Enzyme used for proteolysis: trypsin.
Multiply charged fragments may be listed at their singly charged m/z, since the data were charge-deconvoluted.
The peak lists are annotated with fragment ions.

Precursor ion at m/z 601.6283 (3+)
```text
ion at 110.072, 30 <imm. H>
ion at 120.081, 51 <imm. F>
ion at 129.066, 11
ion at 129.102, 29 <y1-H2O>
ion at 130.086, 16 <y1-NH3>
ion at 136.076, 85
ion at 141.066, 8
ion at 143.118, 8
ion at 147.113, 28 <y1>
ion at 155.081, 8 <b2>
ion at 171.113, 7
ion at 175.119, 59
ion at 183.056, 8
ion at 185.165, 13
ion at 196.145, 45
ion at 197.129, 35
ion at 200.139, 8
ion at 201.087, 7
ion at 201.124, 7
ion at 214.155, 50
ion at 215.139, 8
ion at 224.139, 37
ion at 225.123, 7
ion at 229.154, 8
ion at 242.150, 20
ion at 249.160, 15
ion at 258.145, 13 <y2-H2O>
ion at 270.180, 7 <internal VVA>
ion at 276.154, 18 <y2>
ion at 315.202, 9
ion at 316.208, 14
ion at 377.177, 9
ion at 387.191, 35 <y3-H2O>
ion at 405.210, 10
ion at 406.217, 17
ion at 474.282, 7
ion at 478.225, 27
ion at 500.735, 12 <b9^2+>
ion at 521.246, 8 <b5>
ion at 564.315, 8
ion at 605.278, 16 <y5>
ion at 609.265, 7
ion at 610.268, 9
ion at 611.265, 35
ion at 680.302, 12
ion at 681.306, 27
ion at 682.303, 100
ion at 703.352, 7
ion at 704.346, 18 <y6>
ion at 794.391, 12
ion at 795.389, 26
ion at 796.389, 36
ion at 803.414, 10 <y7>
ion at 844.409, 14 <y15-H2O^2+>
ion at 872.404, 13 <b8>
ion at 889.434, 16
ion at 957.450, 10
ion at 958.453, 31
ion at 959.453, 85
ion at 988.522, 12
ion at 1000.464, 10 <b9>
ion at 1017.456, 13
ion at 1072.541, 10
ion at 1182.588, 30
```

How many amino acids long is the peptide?
It has 16 residues.

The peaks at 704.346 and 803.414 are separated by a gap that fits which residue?
Gap 99.068: valine (V), residue mass 99.068.

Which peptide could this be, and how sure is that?
- PGQTHFGFQVVAEEEK: secure

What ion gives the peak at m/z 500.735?
The peak at m/z 500.735 is b9^2+: the first 9 residues (PGQTHFGFQ), charge 2+.